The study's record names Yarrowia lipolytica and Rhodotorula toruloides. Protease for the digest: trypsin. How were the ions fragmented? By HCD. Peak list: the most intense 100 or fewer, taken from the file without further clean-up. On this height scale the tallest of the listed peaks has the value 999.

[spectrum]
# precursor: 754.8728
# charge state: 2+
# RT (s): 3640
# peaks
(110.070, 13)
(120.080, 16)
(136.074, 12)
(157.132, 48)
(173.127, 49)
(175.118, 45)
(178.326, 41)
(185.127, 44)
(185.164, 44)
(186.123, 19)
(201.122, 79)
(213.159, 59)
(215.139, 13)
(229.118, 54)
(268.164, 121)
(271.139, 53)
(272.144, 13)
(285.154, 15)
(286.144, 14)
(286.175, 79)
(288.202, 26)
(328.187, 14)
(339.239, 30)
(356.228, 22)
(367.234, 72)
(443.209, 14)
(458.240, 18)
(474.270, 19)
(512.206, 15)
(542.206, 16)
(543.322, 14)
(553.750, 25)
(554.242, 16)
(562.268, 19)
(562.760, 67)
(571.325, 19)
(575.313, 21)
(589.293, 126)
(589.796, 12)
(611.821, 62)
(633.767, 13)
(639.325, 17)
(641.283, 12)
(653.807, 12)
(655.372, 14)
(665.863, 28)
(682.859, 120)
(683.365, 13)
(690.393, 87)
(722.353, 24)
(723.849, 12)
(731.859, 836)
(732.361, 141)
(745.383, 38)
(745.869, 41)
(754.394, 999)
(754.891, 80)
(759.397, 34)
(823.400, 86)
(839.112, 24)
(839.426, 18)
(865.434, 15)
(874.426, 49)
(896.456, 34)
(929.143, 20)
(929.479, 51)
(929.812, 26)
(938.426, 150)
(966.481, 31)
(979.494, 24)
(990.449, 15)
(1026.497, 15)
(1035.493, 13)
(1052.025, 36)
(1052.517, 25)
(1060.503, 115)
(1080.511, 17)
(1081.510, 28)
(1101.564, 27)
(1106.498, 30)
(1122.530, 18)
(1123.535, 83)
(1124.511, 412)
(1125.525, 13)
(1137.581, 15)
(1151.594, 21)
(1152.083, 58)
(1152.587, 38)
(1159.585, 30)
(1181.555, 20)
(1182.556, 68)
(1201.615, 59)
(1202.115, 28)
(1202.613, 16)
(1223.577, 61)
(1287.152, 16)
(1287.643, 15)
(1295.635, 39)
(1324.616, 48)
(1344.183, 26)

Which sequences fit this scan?
  ALTVWDTM[+15.9949]TGEIR (secure, 99%)

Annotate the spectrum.
157.132 a2+, 175.118 y1+, 185.127 b2+, 268.164 b3-H2O+, 286.175 b3+, 288.202 y2+, 367.234 b4-H2O+, 474.270 y4+, 553.750 y9-H2O++, 554.242 y9-NH3++, 562.760 y9++, 571.325 b5+, 575.313 y5+, 653.807 y11-H2O++, 722.353 y6+, 745.869 precursor-H2O++, 759.397 y7-CH4SO+, 823.400 y7+, 874.426 y8-CH4SO+, 938.426 y8+, 1035.493 b9+, 1060.503 y9-CH4SO+, 1106.498 y9-H2O+, 1124.511 y9+, 1223.577 y10+, 1324.616 y11+

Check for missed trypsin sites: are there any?
No site was missed.

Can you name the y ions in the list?
y1, y2, y4, y5, y6, y7, y8, y9, y10 and y11.

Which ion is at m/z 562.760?
It is y9++ at m/z 562.760: the last 9 residues (WDTMTGEIR), charge 2+.